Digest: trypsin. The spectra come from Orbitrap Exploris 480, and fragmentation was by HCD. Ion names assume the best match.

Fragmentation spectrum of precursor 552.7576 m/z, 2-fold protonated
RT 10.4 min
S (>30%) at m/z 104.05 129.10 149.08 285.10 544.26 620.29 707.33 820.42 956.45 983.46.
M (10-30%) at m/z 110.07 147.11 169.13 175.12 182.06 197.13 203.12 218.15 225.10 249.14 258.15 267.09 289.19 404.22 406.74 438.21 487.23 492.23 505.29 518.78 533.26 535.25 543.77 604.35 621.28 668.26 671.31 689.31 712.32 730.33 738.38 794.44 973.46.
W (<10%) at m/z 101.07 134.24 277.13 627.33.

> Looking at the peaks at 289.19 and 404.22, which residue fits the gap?
Spacing 115.03 -> aspartate (D), residue mass 115.03.

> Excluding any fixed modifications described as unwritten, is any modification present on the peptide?
Yes. What should be reported: oxidation on M1.

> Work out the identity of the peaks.
104.05 = immonium M | 110.07 = immonium H | 129.10 = y1-H2O | 147.11 = y1 | 218.15 = y2 | 267.09 = b2-H2O | 285.10 = b2 | 289.19 = y3 | 404.22 = y4 | 533.26 = y5 | 620.29 = y6 | 689.31 = y7-H2O | 707.33 = y7 | 820.42 = y8

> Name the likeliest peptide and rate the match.
M(+15.99)HISSEDAAK
Certainty: 99%

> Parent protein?
Aspartyl/glutamyl-tRNA(Asn/Gln) amidotransferase subunit C (gatC, A0A4P6I0B9, Solidesulfovibrio carbinolicus), residues 1 to 10.

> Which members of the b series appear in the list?
b2.

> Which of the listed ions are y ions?
y1, y2, y3, y4, y5, y6, y7 and y8.